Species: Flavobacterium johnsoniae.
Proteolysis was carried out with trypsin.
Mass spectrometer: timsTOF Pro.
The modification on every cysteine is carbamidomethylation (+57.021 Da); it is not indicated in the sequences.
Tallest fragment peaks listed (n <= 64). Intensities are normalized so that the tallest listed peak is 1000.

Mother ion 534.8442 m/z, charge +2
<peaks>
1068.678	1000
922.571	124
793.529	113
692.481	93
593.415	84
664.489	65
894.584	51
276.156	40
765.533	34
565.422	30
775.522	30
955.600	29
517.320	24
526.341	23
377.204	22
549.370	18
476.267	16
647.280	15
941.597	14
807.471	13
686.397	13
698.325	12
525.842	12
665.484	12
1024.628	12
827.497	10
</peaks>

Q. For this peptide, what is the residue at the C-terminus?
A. It is lysine (K).

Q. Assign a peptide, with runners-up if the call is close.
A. IIRPIVTEK
Conf.: 99%

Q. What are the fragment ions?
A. 276.156 [y2], 377.204 [y3], 476.267 [y4], 525.842 [precursor-H2O++], 565.422 [a5], 593.415 [b5], 664.489 [a6], 686.397 [y6], 692.481 [b6], 765.533 [a7], 775.522 [b7-H2O], 793.529 [b7], 922.571 [b8], 955.600 [y8], 1068.678 [precursor]

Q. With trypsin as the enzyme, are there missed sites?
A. Zero missed sites.

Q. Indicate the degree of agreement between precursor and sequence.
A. Error +3.3 ppm vs. calculated m/z 534.8424.

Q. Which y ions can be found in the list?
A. y2, y3, y4, y6 and y8.